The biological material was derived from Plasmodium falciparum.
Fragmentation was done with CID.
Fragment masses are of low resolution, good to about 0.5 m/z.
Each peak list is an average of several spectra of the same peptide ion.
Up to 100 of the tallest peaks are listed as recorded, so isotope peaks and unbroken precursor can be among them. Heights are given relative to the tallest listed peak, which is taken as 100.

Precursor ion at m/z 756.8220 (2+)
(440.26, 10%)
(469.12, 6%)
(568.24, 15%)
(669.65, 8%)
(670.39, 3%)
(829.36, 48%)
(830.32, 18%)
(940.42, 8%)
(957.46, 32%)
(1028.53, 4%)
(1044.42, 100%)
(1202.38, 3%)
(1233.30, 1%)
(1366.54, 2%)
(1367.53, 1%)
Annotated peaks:
| m/z | ion |
|---|---|
| 829.36 | y7 |
| 957.46 | y8 +Q |
| 1044.42 | y9 +S |
| 469.12 | b4 |
| 1366.54 | b12 |
| 940.42 | y8-NH3 |
| 1202.38 | b11-NH3 |
| 830.32 | y7 13C |
| 1367.53 | b12 13C |
Possible peptides:
  SS[Phospho]TLSQGNYSNFK (low)
  S[Phospho]STLSQGNYSNFK (very low)
  SST[Phospho]LSQGNYSNFK (very low)